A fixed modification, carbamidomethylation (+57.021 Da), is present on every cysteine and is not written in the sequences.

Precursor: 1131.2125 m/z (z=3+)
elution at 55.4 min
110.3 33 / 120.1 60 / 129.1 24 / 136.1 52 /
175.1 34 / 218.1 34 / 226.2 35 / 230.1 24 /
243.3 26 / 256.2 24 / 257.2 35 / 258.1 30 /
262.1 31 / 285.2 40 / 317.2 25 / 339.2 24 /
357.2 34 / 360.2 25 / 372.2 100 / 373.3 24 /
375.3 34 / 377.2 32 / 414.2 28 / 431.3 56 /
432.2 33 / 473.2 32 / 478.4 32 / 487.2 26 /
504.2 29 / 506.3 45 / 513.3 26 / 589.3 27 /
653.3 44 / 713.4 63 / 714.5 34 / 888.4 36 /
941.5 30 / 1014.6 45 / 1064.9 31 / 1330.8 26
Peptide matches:
1. FNDSGIVGCLTVTPYYN(deam)RPSQEGLYQHFK, probability 20%
2. FNDSGIVGCLTVTPYYNRPSQEGLYQ(deam)HFK, probability 15%
3. FNDSGIVGCLTVTPYYNRPSQ(deam)EGLYQHFK, probability 10%
4. FNDSGIVGCLTVTPYYNRPSQEGLYQHFK via the M+1 peak, probability 5%
5. something else, probability 50%
Observed mass: 3390.616 Da
Fragment annotation for the leading candidate: 110.3 imm H | 120.1 imm F | 129.1 y1-H2O | 136.1 imm Y | 262.1 b2 | 360.2 b3-NH3 | 377.2 b3 | 414.2 y3-NH3 | 431.3 y3 | 504.2 b5-NH3 | 1014.6 y16++ | 1064.9 y17++

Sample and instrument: The biological material was derived from Escherichia coli. Sample conditions: material: cell pellet; medium: Mueller-Hinton II broth; time: overnight culture. Enzyme: trypsin. Fragment spectra were generated by HCD and measured on Orbitrap Fusion Lumos. Low-resolution MS/MS; allow 0.5 m/z on fragment masses.